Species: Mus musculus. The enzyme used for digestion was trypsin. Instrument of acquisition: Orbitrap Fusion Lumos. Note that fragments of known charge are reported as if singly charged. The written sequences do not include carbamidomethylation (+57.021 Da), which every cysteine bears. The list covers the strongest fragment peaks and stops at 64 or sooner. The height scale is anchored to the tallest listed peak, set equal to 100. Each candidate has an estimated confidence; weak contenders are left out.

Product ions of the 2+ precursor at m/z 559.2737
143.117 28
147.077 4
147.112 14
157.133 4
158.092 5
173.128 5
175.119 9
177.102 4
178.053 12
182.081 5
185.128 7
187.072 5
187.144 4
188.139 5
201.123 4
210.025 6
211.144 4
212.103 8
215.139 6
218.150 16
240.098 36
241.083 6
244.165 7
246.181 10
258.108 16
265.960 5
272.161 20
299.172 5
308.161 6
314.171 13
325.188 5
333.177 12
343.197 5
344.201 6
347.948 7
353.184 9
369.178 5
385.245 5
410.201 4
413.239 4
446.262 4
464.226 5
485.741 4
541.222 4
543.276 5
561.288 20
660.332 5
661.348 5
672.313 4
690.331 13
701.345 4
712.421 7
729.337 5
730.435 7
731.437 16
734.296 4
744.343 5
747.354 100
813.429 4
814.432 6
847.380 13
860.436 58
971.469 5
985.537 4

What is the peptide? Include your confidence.
EQLGES[+27.9949]IDAK
Probability: 90%

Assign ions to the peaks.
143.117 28 ?
147.077 4 ?
147.112 14 y1
157.133 4 ?
158.092 5 ?
173.128 5 ?
175.119 9 ?
177.102 4 ?
178.053 12 ?
182.081 5 ?
185.128 7 ?
187.072 5 internal-GE
187.144 4 ?
188.139 5 ?
201.123 4 y2-NH3
210.025 6 ?
211.144 4 ?
212.103 8 ?
215.139 6 ?
218.150 16 y2
240.098 36 b2-H2O
241.083 6 b2-NH3
244.165 7 ?
246.181 10 ?
258.108 16 b2
265.960 5 ?
272.161 20 ?
299.172 5 internal-QLG
308.161 6 ?
314.171 13 ?
325.188 5 ?
333.177 12 y3
343.197 5 a3
344.201 6 ?
347.948 7 ?
353.184 9 b3-H2O
369.178 5 ?
385.245 5 ?
410.201 4 b4-H2O
413.239 4 ?
446.262 4 y4
464.226 5 ?
485.741 4 y9-H2O^2
541.222 4 ?
543.276 5 y5-H2O
561.288 20 y5
660.332 5 ?
661.348 5 ?
672.313 4 ?
690.331 13 y6
701.345 4 ?
712.421 7 ?
729.337 5 y7-H2O
730.435 7 ?
731.437 16 ?
734.296 4 ?
744.343 5 ?
747.354 100 y7
813.429 4 ?
814.432 6 ?
847.380 13 ?
860.436 58 y8
971.469 5 y9-NH3
985.537 4 ?

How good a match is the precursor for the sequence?
Computed m/z 559.2722, giving +2.6 ppm error.

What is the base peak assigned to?
m/z 747.354 is labelled y7, which refers to the last 7 residues (GESIDAK), charge 1+.

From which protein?
Nucleolar RNA helicase 2 (Ddx21, Q9JIK5), residues 731 to 740.

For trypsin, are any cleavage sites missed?
No missed cleavages.